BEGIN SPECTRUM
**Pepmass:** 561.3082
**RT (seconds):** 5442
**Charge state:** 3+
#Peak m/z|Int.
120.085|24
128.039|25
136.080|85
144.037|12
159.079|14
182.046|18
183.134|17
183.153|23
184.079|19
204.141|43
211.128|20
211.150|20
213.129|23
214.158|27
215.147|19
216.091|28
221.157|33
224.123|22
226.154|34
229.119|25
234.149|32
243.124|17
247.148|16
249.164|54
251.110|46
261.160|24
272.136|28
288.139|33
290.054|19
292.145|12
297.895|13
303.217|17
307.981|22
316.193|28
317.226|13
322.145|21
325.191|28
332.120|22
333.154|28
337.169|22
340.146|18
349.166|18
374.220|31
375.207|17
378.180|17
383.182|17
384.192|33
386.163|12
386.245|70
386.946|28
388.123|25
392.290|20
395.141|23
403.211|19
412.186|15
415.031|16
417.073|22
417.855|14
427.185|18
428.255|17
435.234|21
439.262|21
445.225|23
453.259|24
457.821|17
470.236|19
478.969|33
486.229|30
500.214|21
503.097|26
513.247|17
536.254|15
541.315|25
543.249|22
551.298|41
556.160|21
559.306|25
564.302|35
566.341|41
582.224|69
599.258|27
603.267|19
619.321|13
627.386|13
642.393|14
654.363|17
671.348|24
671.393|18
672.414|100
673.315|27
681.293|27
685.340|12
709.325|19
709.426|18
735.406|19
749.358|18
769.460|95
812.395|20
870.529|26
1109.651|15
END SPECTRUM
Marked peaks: 204.14 y2, 317.23 y3, 559.31 y5, 672.41 y6, 769.46 y7, 870.53 y8, 378.18 b3, 812.40 b7, 428.26 y4-NH3, 681.29 b6-H2O, 136.08 Imm-Y
Possible sequences:
1. VDYYGTLTPLNQLGK [highly likely]
PTMs: none | Error: +18.1 ppm | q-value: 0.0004

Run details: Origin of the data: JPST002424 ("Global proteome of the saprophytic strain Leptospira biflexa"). Sample details: organism: Leptospira biflexa; strain: serovar Patoc strain Patoc 1 (Paris); fraction: gel section 9. The digestion used trypsin. The instrument used was Q Exactive.